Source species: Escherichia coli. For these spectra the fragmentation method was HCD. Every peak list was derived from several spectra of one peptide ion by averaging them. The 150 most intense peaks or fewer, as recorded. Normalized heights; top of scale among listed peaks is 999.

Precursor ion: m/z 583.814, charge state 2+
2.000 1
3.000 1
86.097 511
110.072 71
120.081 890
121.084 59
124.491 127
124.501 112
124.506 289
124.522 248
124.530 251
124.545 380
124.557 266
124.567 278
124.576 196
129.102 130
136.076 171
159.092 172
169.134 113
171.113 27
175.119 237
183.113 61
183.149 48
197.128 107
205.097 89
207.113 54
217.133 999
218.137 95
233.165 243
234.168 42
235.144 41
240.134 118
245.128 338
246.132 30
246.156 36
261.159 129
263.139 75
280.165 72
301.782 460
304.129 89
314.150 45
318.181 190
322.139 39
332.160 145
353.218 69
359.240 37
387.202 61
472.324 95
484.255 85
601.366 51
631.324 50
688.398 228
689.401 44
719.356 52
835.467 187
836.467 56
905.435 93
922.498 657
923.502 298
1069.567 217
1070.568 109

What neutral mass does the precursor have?
Taking the proton mass 1.00728 off the m/z and then multiplying by 2 gives 1165.613 Da.

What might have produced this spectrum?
{"PFSFSELLAR": 0.99}

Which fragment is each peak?
217.133: a2
120.081: immonium F
922.498: y8
86.097: immonium L/I
245.128: b2
923.502: y8 iso1
175.119: y1
688.398: y6
1069.567: y9
835.467: y7
332.160: b3
1070.568: y9 iso1
218.137: a2 iso1
472.324: y4
304.129: internal SFS-H2O
121.084: immonium F iso1
836.467: y7 iso1
601.366: y5
314.150: b3-H2O
689.401: y6 iso1
322.139: internal SFS
359.240: y3
246.156: y2
246.132: b2 iso1

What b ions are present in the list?
b2 and b3.